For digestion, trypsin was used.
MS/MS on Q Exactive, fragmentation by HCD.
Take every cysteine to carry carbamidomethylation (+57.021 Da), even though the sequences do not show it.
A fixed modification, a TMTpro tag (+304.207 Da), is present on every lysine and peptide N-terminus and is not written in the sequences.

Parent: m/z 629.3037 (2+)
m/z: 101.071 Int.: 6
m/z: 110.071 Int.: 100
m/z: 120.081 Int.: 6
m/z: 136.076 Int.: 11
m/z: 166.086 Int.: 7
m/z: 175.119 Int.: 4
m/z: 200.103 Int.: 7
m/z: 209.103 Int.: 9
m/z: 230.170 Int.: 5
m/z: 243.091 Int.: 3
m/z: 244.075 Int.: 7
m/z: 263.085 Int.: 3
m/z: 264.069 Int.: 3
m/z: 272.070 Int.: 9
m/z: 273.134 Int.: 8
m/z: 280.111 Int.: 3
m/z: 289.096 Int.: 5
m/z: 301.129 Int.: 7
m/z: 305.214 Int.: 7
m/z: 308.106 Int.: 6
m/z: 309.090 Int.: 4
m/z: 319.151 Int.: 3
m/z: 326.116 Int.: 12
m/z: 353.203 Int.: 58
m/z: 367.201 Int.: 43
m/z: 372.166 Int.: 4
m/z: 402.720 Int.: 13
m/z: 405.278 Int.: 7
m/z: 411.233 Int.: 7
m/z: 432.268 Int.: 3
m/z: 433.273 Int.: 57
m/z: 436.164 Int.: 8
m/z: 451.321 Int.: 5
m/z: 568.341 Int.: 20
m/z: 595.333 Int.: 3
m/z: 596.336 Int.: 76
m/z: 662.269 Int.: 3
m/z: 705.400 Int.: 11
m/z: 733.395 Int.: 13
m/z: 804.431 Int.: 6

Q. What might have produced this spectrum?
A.
1. QYHAQCF, 99%

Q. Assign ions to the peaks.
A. 166.086 -> y1, 326.116 -> y2, 662.269 -> y5, 433.273 -> b1, 596.336 -> b2, 733.395 -> b3, 804.431 -> b4, 402.720 -> b4++, 308.106 -> y2-H2O, 436.164 -> y3-H2O, 405.278 -> a1, 568.341 -> a2, 705.400 -> a3, 200.103 -> int AQ, 209.103 -> int HA, 273.134 -> int YH-CO, 289.096 -> int QC, 301.129 -> int YH, 372.166 -> int YHA, 101.071 -> immonium Q, 110.071 -> immonium H, 120.081 -> immonium F, 136.076 -> immonium Y, 305.214 -> intact tag

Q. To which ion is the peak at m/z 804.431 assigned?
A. For m/z 804.431, the assignment is b4: the first 4 residues (QYHA), charge 1+.

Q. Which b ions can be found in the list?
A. b1, b2, b3 and b4.

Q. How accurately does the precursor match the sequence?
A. m/z calculated: 629.3039. Resulting error: -0.3 ppm.

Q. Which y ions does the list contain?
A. y1, y2 and y5.